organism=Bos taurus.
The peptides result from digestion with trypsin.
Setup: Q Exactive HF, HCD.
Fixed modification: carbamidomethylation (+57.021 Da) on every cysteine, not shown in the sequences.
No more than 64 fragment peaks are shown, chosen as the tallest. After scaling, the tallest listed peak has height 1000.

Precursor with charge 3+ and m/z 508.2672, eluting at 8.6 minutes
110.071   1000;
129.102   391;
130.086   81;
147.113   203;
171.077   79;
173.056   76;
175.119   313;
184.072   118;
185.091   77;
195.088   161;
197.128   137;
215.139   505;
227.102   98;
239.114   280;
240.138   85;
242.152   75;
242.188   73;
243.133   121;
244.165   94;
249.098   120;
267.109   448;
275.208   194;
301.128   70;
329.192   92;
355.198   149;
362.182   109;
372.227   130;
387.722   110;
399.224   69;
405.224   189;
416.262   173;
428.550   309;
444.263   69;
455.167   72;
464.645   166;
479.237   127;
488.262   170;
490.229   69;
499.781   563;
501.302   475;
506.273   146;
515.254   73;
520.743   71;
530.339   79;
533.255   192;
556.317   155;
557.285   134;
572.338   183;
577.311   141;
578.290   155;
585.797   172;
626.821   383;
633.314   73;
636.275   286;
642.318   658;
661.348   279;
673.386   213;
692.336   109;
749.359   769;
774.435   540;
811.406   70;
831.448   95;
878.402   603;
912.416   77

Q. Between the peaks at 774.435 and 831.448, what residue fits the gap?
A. The spacing of 57.013 matches glycine (G), whose residue mass is 57.021.

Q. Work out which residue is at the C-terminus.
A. K = lysine.

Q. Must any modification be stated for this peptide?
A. No.

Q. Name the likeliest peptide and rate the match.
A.
* HGPLTADGTTAPEKK (confident)

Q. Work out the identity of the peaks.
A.
| m/z | ion |
|---|---|
| 147.113 | y1 |
| 275.208 | y2 |
| 501.302 | y4 |
| 572.338 | y5 |
| 673.386 | y6 |
| 774.435 | y7 |
| 387.722 | y7 2+ |
| 831.448 | y8 |
| 195.088 | b2 |
| 405.224 | b4 |
| 506.273 | b5 |
| 577.311 | b6 |
| 692.336 | b7 |
| 749.359 | b8 |
| 129.102 | y1-H2O |
| 130.086 | y1-NH3 |
| 242.152 | y4-H2O 2+ |
| 488.262 | b5-H2O |
| 355.198 | internal PEK |
| 110.071 | imm H |

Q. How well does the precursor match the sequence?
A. m/z (calc) = 508.2669; error = +0.7 ppm.

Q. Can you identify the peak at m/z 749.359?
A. Peak m/z 749.359 -> b8: the first 8 residues (HGPLTADG), charge 1+.

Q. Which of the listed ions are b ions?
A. b2, b4, b5, b6, b7 and b8.